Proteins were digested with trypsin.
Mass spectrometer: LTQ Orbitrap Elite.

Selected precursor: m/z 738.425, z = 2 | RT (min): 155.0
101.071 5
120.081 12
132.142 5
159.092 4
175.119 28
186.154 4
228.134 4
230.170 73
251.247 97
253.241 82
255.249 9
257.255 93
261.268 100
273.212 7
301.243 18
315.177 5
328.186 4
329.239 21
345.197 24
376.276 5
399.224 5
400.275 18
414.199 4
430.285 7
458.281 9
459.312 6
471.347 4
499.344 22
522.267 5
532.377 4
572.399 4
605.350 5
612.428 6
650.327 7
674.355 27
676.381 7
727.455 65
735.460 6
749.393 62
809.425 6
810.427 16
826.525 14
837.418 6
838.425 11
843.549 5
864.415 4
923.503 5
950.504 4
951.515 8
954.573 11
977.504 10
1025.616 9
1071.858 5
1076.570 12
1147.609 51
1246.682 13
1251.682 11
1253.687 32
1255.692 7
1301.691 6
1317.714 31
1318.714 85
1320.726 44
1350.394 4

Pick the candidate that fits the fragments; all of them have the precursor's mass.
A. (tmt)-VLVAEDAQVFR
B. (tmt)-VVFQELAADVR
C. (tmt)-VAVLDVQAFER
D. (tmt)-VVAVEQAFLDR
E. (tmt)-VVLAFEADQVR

The answer is C.

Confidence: 99%
Explained peaks: Imm-Q = 101.071, Imm-F = 120.081, y1 = 175.119, whole tag = 230.170, a1 = 301.243, VLD internal = 328.186, b1 = 329.239, AVLD internal = 399.224, b2 = 400.275, DVQA internal = 414.199, a3 = 471.347, b3 = 499.344, y4 = 522.267, b4 = 612.428, y5 = 650.327, b5 = 727.455, y6 = 749.393, b6 = 826.525, y7 = 864.415, b7 = 954.573, y8 = 977.504, b8 = 1025.616, y9 = 1076.570, y10 = 1147.609